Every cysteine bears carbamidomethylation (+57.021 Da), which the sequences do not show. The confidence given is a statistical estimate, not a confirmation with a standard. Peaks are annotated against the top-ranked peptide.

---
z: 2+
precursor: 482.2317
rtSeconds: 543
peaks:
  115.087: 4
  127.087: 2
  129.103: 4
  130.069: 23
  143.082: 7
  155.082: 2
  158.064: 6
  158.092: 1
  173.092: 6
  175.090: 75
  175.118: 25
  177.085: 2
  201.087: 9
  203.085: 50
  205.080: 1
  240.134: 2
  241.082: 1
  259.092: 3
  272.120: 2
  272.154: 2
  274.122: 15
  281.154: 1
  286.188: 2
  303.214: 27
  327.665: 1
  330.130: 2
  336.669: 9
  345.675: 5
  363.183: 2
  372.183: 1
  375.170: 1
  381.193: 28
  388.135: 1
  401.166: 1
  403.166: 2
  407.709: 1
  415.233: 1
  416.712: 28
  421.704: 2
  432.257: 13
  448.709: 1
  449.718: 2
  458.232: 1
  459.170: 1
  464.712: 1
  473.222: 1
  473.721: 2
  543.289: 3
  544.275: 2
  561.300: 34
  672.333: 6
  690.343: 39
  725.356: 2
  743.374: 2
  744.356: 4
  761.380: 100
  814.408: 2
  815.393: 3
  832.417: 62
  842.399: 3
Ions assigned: {"internal AA-CO": 115.087, "internal AA": 143.082, "y1-NH3": 158.092, "internal AE-CO": 173.092, "a2": 175.090, "y1": 175.118, "internal AE": 201.087, "b2": 203.085, "internal EE-H2O": 241.082, "internal EE": 259.092, "b3": 274.122, "y4 2+": 281.154, "y2-NH3": 286.188, "y2": 303.214, "internal AEE": 330.130, "y5-H2O 2+": 336.669, "y5 2+": 345.675, "a4": 375.170, "y6 2+": 381.193, "internal EEE": 388.135, "internal AAEE": 401.166, "b4": 403.166, "y7-H2O 2+": 407.709, "y3-NH3": 415.233, "y7 2+": 416.712, "y3": 432.257, "internal AEEE": 459.170, "parent-H2O 2+": 473.222, "parent-NH3 2+": 473.721, "y4-H2O": 543.289, "y4-NH3": 544.275, "y4": 561.300, "y5-H2O": 672.333, "y5": 690.343, "y6-H2O": 743.374, "y6-NH3": 744.356, "y6": 761.380, "y7-H2O": 814.408, "y7-NH3": 815.393, "y7": 832.417}
Call: MAAEEEKR
Assignment confidence: 0.99
Elemental formula: C38H66N12O15S; Error: -0.3 ppm; Backbone bonds with an ion: 7 of 7; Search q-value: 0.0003; Observed mass: 962.449 Da; Residues whose order the peaks leave open: none

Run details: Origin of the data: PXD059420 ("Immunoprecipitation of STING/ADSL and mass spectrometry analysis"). Source organism: Homo sapiens. Conditions of this sample: strain: BT-549; material: cells; genotype: Flag-STING expression; treatment: anti-Flag immunoprecipitation. Proteins were digested with trypsin. Fragmentation was carried out by HCD, with LTQ Orbitrap Elite as the instrument.